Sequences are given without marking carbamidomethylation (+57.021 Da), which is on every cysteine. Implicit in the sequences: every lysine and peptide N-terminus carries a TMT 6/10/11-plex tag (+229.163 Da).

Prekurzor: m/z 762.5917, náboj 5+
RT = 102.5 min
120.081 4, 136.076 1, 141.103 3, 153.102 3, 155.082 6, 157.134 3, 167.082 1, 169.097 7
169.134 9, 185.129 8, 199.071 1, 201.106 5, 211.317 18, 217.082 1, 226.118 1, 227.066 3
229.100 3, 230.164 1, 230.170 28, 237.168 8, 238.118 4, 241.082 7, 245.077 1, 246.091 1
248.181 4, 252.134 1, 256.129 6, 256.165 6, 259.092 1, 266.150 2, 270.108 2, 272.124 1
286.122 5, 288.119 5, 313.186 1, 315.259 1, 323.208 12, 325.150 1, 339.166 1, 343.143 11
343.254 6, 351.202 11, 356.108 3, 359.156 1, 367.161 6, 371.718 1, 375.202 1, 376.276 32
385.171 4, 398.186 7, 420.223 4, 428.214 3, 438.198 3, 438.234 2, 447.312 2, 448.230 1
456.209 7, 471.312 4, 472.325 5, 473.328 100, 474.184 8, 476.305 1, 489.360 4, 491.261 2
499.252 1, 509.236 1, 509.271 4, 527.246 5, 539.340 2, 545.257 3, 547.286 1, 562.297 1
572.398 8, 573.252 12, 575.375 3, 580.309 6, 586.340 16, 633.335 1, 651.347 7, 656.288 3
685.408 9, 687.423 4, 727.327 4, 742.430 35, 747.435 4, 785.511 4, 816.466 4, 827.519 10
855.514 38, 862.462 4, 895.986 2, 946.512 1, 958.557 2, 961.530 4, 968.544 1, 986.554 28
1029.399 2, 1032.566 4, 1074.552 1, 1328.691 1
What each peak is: 376.276 = y1 +K; 473.328 = y2 +P; 237.168 = y2++; 572.398 = y3 +V; 687.423 = y4 +D; 816.466 = y5 +E; 1074.552 = y7 +EE; 343.254 = b1 +I; 471.312 = b2 +Q; 586.340 = b3 +D; 685.408 = b4 +V; 742.430 = b5 +G; 855.514 = b6 +L; 986.554 = b7 +M; 1328.691 = b11; 968.544 = b7-H2O; 315.259 = a1; 827.519 = a6; 958.557 = a7; 141.103 = int. AP-CO; 155.082 = int. PG; 169.097 = int. AP; 199.071 = int. SE-H2O; 201.106 = int. MP-CO; 217.082 = int. SE; 227.066 = int. ED-H2O; 229.100 = int. MP; 238.118 = int. PAS-H2O; 241.082 = int. EE-H2O; 245.077 = int. ED; 246.091 = int. MGG; 252.134 = int. PGP; 256.129 = int. PAS; 259.092 = int. EE; 270.108 = int. ASE-H2O; 272.124 = int. DVG; 286.122 = int. PMG; 288.119 = int. ASE; 343.143 = int. PMGG; 351.202 = int. VPGP; 359.156 = int. ASEA; 385.171 = int. PASE; 438.234 = int. PGPVS; 456.209 = int. PASEA; 474.184 = int. PMGGM; 509.271 = int. PGPVSA; 527.246 = int. PASEAA; 573.252 = int. PMGGMV; 230.170 = intact tag
Ranked matches:
1) IQDVGLMPMGGMVPGPVSAAAPASEAAEEEDVPK (confidence 90%)
Mods: only the fixed ones
Matched intensity: 72%
Backbone bonds with an ion: 14 of 33
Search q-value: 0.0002
Taxon: Mus musculus
Measured neutral mass: 3807.922 Da
Order not fixed by the main ion series: P8-G11, M12-A27

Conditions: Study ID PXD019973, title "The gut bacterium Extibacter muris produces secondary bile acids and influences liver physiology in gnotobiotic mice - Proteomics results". The origin of the sample is Mus musculus. Sample details: material: liver. Proteolysis was carried out with trypsin. The mass spectrometer was Q Exactive HF.